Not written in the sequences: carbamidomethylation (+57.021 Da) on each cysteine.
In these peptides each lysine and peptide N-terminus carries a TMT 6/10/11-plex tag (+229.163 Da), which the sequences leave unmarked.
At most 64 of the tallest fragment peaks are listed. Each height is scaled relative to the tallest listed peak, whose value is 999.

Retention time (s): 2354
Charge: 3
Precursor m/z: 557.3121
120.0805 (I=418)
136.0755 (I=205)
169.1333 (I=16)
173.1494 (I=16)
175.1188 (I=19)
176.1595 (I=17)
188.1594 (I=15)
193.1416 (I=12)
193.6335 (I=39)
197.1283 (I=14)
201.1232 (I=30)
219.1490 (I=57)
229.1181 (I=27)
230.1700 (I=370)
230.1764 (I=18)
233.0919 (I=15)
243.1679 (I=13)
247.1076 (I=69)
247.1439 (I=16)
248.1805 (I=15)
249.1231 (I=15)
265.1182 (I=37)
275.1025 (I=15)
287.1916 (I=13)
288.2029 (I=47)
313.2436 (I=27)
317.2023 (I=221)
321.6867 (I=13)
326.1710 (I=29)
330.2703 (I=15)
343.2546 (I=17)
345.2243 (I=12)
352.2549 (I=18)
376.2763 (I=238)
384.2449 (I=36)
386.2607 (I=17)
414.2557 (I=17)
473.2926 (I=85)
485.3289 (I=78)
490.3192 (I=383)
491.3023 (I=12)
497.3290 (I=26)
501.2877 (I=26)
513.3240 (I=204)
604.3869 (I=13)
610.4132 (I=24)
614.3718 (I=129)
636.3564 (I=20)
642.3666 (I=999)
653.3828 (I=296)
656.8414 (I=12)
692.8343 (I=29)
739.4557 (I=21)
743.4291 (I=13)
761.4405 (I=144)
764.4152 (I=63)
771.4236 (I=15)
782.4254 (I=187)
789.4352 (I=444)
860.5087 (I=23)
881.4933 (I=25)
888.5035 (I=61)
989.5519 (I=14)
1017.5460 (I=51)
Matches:
  SPVEFVEYNK | 0.99
Calculated monoisotopic mass: 1668.9129 Da
Error: +1.0 ppm
Backbone bonds with an ion: 9 of 9
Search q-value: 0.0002
Measured neutral mass: 1668.914 Da
Residues whose order the peaks leave open: none
Assigned peaks:
- y1, 376.2763
- y2, 490.3192
- y3, 653.3828
- y4, 782.4254
- y5, 881.4933
- b1, 317.2023
- b2, 414.2557
- b3, 513.3240
- b4, 642.3666
- b5, 789.4352
- b6, 888.5035
- b7, 1017.5460
- y2-17, 473.2926
- y3-17, 636.3564
- y4-18, 764.4152
- b5-18, 771.4236
- a2, 386.2607
- a3, 485.3289
- a4, 614.3718
- a5, 761.4405
- a6, 860.5087
- a7, 989.5519
- int(PV-28), 169.1333
- int(PV), 197.1283
- int(VE-28), 201.1232
- int(FV-28), 219.1490
- int(VE), 229.1181
- int(FV), 247.1439
- int(PVE), 326.1710
- imm F, 120.0805
- imm Y, 136.0755
- cleaved tag, 230.1700

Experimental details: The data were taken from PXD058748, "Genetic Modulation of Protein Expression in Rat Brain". Source organism: Rattus norvegicus. The sample: material: whole brain. Cleaved with trypsin. MS/MS on Orbitrap Fusion, fragmentation by HCD.